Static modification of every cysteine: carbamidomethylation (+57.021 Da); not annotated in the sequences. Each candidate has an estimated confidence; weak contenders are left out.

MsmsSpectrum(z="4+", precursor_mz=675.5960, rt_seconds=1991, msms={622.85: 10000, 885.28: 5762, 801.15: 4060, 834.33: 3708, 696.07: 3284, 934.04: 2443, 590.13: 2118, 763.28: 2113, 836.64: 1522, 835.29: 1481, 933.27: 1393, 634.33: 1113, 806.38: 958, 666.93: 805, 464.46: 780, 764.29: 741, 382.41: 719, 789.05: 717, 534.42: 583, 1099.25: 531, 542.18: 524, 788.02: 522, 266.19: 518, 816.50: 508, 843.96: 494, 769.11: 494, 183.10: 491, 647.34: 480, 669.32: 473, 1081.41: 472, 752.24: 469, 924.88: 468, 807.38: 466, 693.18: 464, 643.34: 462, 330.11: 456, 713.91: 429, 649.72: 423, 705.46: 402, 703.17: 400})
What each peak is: 647.34 is y12++ | 696.07 is y13++ +P | 801.15 is y15++ +PL | 534.42 is y15+++ | 836.64 is y16++ +A | 885.28 is y17++ +P | 933.27 is y18++ +P | 622.85 is y18+++ | 763.28 is b6 | 382.41 is b6++ | 834.33 is b7 +A | 788.02 is b15-H2O++ | 806.38 is a7 | 634.33 is b5 or y5-H2O | 764.29 is b6 M+1 | 835.29 is b7 M+1
Matches:
  RDFTNEAPPAPLPDASASPLSPHRR (confidence 0.90)
Formula: C117H183N37O37; Calculated mass: 2698.3576 Da; Precursor error: -1.0 ppm; Intensity explained: 71%; Cleavages seen: 7 of 24; Source protein: Myosin phosphatase Rho-interacting protein (MPRIP, Q6WCQ1); Residues: 345-369; Precursor neutral mass: 2698.355 Da; Stretches of unproven order: R1-E6, P11-L12, D14-R25

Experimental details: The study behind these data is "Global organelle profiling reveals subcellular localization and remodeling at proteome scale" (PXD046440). Species in the dataset: Homo sapiens and Human coronavirus OC43. Proteins were proteolysed with trypsin. The instrument was Orbitrap Fusion Lumos, and the fragmentation method was HCD. Fragment tolerance: 0.5 m/z.